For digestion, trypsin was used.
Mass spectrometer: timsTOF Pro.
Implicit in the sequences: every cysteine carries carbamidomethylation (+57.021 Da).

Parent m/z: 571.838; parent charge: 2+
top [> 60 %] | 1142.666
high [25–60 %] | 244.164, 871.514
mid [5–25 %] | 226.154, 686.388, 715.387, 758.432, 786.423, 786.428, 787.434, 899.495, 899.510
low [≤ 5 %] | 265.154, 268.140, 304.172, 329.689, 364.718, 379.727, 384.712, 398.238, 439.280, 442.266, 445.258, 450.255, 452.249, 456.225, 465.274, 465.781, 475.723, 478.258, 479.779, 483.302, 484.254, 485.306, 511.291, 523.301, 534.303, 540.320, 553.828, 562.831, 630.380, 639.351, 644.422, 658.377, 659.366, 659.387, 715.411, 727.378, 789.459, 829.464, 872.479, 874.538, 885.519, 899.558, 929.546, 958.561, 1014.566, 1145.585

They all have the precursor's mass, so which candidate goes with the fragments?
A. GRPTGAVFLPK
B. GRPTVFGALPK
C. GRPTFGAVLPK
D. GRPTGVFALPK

Option B.

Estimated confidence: very strong
Ions assigned:
y(2)+	244.16
y(5)+	485.31
y(9)+	929.55
y(9)++	465.27
b(5)+	511.29
b(6)+	658.38
b(6)++	329.69
b(7)+	715.39
b(8)+	786.42
b(9)+	899.51
b(9)++	450.26
y(2)-H2O+	226.15
b(8)-H2O++	384.71
a(5)+	483.30
a(8)+	758.43
a(9)+	871.51
precursor-H2O++	562.83
precursor+	1142.67